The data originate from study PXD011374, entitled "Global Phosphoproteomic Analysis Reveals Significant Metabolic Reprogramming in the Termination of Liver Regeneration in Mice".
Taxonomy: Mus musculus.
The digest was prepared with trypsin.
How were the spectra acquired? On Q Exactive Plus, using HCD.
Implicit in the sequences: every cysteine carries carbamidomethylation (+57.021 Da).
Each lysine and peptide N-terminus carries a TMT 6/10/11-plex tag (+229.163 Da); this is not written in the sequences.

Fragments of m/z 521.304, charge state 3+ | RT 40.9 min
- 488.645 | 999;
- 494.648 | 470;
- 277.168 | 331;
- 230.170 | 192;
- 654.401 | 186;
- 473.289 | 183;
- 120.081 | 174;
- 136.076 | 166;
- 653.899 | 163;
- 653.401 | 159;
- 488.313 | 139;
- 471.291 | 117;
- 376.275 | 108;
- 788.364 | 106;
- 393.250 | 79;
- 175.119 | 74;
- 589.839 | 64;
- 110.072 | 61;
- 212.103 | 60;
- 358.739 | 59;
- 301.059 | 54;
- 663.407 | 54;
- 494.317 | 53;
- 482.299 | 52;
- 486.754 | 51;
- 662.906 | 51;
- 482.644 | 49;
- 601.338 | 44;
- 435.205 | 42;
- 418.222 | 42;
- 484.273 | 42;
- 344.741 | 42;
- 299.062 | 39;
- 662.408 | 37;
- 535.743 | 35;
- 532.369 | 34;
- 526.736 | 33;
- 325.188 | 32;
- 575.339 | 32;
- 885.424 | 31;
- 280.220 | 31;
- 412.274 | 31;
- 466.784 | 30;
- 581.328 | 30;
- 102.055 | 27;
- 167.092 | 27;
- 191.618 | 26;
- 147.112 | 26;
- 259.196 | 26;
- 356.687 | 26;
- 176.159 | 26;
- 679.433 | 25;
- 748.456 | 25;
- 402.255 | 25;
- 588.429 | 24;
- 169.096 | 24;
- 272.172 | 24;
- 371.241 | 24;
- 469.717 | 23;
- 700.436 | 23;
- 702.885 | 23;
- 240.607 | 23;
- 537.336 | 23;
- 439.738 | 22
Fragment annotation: 376.275 is y1 +K, 532.369 is y3 +GV, 679.433 is y4 +F, 358.739 is b2²⁺ +KE, 662.408 is y4-NH3, 748.456 is y5-H3PO4, 393.250 is b3-H3PO4²⁺, 466.784 is b4-H3PO4²⁺, 488.645 is prec-H3PO4³⁺, 102.055 is imm E, 120.081 is imm F, 230.170 is whole tag
Best match: KES[Phospho]FGVK (95%)
Molecular formula: C60[13C]12H120N12[15N]3O20P
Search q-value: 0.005
Taxon: Mus musculus
Precursor neutral mass: 1560.890 Da
Residues the ladder does not order: K1-E2, G5-V6